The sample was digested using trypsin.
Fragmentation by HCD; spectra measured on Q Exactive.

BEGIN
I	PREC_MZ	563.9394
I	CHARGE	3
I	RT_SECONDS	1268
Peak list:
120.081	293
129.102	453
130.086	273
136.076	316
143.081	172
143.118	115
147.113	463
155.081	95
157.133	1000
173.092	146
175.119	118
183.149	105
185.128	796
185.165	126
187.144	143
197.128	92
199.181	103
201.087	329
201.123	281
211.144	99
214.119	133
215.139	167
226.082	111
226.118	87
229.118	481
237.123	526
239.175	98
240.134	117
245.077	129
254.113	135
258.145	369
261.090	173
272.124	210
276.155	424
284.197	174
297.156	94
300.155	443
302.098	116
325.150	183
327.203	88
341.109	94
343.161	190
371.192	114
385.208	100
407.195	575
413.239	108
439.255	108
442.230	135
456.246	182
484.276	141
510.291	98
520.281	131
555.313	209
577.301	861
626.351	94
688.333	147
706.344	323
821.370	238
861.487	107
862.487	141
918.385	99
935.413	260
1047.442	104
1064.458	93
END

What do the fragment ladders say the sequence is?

Precursor at m/z 563.9394 and 3+, hence neutral mass 1688.796 Da.

The y-ion series, read from the C-terminus, with a start of 19.018 (water plus a proton):
y1 147.113: +128.095 = K
y2 276.155: +129.042 = E
y3 407.195: +131.040 = M
y4 520.281: +113.086 = L/I
y5 577.301: +57.020 = G
y6 706.344: +129.043 = E
y7 821.370: +115.026 = D
y8 935.413: +114.043 = N
y9 1064.458: +129.045 = E
Last y ion to MH+: 625.35 = an unresolved gap

The b-ion series, read from the N-terminus, with a start of 1.007 (one proton):
b2 185.128: +184.121 = maybe A + L/I; order not shown
b3 284.197: +99.069 = V
b4 413.239: +129.042 = E
b5 484.276: +71.037 = A
b6 555.313: +71.037 = A
b7 626.351: +71.038 = A

The steps fix (184.121 Da)VEAAAENDEGLMEK, where a mass stands for residues that they leave open. L is written for L/I.

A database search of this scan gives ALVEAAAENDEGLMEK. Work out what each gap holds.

184.121: AL, 184.121 by calculation
Whole peptide: calculated 1688.793 Da, measured 1688.796.

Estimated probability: 0.99
Peak labels: y1 +K = 147.113, y2 +E = 276.155, y3 +M = 407.195, y4 +L = 520.281, y5 +G = 577.301, y6 +E = 706.344, y7 +D = 821.370, y8 +N = 935.413, y9 +E = 1064.458, b2 +AL = 185.128, b3 +V = 284.197, b4 +E = 413.239, b5 +A = 484.276, b6 +A = 555.313, b7 +A = 626.351, y1-H2O = 129.102, y1-NH3 = 130.086, y2-H2O = 258.145, y6-H2O = 688.333, y8-NH3 = 918.385, a2 = 157.133, internal AA = 143.081, internal EA-CO = 173.092, internal EA = 201.087, internal VE-CO = 201.123, internal AAA = 214.119, internal VE = 229.118, internal DE = 245.077, internal EAA-H2O = 254.113, internal ME = 261.090, internal EAA = 272.124, internal VEA = 300.155, internal DEG = 302.098, internal EAAA = 343.161, internal VEAA = 371.192